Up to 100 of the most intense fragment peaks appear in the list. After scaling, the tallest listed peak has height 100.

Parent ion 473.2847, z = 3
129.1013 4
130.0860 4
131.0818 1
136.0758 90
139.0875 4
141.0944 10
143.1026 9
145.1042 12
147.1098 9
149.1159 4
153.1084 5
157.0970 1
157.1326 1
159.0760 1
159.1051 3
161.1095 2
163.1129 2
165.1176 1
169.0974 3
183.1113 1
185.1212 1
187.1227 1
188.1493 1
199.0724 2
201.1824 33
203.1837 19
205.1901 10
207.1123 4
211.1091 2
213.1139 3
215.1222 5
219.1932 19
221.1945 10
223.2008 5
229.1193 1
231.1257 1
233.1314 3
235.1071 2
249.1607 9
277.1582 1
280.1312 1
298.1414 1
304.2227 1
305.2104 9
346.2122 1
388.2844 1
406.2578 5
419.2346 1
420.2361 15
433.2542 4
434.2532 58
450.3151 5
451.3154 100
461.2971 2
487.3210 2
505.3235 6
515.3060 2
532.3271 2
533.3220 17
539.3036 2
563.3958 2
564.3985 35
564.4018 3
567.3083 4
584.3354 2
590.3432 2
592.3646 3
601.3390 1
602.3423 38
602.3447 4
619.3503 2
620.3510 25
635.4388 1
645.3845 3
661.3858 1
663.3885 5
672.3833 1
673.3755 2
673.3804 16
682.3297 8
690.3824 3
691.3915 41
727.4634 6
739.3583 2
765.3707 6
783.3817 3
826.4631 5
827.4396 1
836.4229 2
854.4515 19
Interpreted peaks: 451.3154 y1 +K[iTRAQ8plex]; 564.4018 y2 +I; 727.4634 y3 +Y; 434.2532 b1 +[iTRAQ8plex]-E; 533.3220 b2 +V; 620.3510 b3 +S; 691.3915 b4 +A; 854.4515 b5 +Y; 515.3060 b2-H2O; 602.3447 b3-H2O; 673.3804 b4-H2O; 406.2578 a1; 505.3235 a2; 592.3646 a3; 826.4631 a5; 131.0818 int. SA-CO; 159.0760 int. SA; 207.1123 int. AY-CO; 235.1071 int. AY; 136.0758 Imm-Y; 305.2104 intact tag
Candidate: [iTRAQ8plex]-EVSAYIK[iTRAQ8plex], near certain, 99%
Mass error: -8.1 ppm; Intensity explained: 53%; From protein: Elongation factor 1-alpha 2 (EEF1A2, Q05639); Residues: 173-179; Taxon: Homo sapiens; Observed mass: 1416.832 Da

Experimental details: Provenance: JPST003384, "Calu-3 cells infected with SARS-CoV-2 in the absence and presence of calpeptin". Species sampled: Homo sapiens. Sample conditions: strain: Calu-3; material: cells. The digest was prepared with trypsin. Instrument | TripleTOF 5600.